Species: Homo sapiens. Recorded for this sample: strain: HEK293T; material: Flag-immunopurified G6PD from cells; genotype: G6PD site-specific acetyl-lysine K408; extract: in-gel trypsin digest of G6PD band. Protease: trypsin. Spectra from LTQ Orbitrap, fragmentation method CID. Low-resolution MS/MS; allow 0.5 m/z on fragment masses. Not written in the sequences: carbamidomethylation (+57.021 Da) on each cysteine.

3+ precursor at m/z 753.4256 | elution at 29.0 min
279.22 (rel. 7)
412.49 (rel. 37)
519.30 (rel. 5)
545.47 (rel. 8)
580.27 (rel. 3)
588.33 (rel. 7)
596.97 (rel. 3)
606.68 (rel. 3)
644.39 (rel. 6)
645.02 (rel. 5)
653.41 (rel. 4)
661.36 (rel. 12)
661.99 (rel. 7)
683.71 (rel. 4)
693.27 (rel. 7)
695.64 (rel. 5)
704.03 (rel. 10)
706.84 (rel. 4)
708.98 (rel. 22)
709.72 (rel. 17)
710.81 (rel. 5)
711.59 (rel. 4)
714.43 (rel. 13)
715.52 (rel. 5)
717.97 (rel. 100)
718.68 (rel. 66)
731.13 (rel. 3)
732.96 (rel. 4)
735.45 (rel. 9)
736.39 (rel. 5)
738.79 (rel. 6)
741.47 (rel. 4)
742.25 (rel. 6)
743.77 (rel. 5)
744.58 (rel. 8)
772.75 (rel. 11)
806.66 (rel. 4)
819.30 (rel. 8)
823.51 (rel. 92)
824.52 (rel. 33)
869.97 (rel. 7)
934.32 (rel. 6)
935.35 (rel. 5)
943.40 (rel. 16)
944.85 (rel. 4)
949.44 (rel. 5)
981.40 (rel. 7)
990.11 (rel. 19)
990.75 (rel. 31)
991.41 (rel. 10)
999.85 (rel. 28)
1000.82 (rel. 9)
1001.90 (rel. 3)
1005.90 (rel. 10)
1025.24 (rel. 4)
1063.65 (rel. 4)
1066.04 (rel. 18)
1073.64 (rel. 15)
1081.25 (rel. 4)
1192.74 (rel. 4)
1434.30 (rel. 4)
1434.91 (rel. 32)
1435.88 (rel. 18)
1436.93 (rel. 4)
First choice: unidentified
Neutral mass: 2257.255 Da